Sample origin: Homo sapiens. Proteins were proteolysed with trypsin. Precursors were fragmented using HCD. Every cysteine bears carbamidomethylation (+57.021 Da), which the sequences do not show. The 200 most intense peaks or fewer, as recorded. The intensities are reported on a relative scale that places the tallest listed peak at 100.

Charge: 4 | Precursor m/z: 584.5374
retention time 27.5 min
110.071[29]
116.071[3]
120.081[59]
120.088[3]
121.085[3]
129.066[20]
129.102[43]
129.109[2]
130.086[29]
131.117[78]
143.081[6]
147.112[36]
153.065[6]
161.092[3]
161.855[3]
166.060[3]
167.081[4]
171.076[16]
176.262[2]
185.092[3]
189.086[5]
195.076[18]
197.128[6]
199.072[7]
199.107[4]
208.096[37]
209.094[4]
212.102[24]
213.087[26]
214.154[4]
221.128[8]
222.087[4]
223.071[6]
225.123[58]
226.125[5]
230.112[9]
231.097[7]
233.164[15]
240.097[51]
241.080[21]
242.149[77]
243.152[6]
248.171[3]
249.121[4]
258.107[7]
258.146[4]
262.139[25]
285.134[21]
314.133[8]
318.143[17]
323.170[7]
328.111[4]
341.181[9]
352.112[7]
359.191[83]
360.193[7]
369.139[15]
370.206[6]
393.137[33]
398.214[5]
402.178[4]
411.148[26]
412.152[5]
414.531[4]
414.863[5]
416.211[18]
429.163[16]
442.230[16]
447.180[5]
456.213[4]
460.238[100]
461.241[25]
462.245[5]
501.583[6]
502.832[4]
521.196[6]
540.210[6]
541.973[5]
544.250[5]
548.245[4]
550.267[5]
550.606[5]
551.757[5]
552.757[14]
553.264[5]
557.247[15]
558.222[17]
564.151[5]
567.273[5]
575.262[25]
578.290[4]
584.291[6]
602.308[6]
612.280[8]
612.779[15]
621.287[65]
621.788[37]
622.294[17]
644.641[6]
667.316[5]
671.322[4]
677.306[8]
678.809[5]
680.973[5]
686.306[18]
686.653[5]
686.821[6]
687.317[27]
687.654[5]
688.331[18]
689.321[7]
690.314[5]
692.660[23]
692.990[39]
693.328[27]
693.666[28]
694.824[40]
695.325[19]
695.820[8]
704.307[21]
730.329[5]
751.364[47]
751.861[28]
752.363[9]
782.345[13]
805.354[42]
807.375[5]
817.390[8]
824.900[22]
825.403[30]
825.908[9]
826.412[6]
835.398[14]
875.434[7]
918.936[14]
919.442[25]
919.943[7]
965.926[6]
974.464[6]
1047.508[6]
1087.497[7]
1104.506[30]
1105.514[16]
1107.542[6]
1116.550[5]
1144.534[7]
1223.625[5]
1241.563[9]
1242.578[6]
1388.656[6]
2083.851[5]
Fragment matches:
ion	m/z
immonium H	110.071
immonium F	120.081
immonium F M+1	121.085
y1-H2O	129.102
y1-NH3	130.086
y1	147.112
internal ST-CO	161.092
internal ST-H2O	171.076
internal PD-CO	185.092
internal ST	189.086
internal TP	199.107
internal PD	213.087
a2	214.154
internal TF-CO	221.128
b2-NH3	225.123
b2-NH3 M+1	226.125
internal QE-CO	230.112
internal TE	231.097
internal QE-H2O	240.097
b2	242.149
b2 M+1	243.152
internal TF	249.121
internal QE	258.107
y2	262.139
internal FH	285.134
internal DTP	314.133
y3-H2O	341.181
y3	359.191
y3 M+1	360.193
b3	370.206
internal LFH	398.214
y11+++	414.531
y11+++ M+1	414.863
y4-H2O	442.230
y4	460.238
y4 M+1	461.241
y4 M+2	462.245
y10-NH3++	544.250
y14+++	550.267
y14+++ M+1	550.606
y10++	552.757
y5-H2O	557.247
y5	575.262
y11-H2O++	612.280
y11-NH3++	612.779
y11++	621.287
y11++ M+1	621.788
y11++ M+2	622.294
y12++	694.824
y12++ M+1	695.325
y6	704.307
y13++	751.364
y13++ M+1	751.861
y13++ M+2	752.363
y7	805.354
y14++	824.900
y14++ M+1	825.403
y14++ M+2	825.908
y14++ M+3	826.412
y16++	918.936
y16++ M+1	919.442
y16++ M+2	919.943
y17-H2O++	974.464
y10-NH3	1087.497
y10	1104.506
y10 M+1	1105.514
y11	1241.563
Proposed peptides:
1. LQQESTFLFHGNKTEDTPDK	probable
Modified residues: none
Bond coverage: 15 of 19
Protein: Nuclear pore complex protein Nup50 (NUP50, Q9UKX7)
Protein positions: 230-249
Protein's organism: Homo sapiens